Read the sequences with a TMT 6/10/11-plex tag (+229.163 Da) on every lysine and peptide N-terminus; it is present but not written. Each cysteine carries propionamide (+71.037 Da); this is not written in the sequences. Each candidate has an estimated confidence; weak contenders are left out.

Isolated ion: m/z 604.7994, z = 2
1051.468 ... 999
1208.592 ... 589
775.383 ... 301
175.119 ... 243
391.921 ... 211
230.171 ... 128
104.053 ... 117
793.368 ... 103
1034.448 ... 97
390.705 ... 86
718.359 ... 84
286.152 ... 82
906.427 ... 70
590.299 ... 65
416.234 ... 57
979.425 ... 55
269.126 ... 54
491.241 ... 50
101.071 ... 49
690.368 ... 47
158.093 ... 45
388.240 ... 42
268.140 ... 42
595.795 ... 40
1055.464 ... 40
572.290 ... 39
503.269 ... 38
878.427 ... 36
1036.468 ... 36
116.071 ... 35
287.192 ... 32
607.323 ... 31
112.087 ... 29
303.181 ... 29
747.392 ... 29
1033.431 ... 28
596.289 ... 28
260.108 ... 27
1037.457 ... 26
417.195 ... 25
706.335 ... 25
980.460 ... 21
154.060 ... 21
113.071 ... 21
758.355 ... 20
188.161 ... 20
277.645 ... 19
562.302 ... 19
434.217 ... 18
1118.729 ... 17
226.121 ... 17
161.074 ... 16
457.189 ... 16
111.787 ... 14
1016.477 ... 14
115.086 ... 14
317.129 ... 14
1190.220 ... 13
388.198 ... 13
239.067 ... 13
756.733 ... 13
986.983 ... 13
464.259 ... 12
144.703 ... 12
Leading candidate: GESSQGMQR, probability 0.99
Formula: C44[13C]4H82N15[15N]O18S; Monoisotopic mass: 1207.5818 Da; Source protein: OX-2 membrane glycoprotein (Cd200, O54901); Protein's organism: Mus musculus; Precursor neutral mass: 1207.584 Da; Order not fixed by the main ion series: none
Peak labels:
imm(Q) 101.071
imm(M) 104.053
imm(R-NH3) 112.087
y(1)-NH3 158.093
y(1) 175.119
tag ion 230.171
y(2)-NH3 286.152
b(1) 287.192
y(2) 303.181
int. QGM 317.129
a(2) 388.240
b(2) 416.234
y(3)-NH3 417.195
y(3) 434.217
y(4) 491.241
b(3) 503.269
a(4) 562.302
b(4)-H2O 572.290
b(4) 590.299
p-H2O^2 595.795
p-NH3^2 596.289
a(5) 690.368
y(6) 706.335
b(5) 718.359
b(6)-NH3 758.355
b(6) 775.383
y(7) 793.368
a(7) 878.427
b(7) 906.427
b(8)-H2O 1016.477
p 1208.592

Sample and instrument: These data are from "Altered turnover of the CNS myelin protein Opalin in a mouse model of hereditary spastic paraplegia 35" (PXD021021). Sample from Mus musculus. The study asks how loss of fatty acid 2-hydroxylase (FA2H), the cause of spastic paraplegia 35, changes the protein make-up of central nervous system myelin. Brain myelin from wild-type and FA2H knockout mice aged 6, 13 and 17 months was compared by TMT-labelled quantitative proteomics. The sample: material: brain myelin; mixed conditions: wild type and FA2H knockout at 6, 13 and 17 months. The proteins underwent trypsin digestion. The instrument was LTQ Orbitrap Velos. Multiply charged fragments may be listed at their singly charged m/z, since the data were charge-deconvoluted.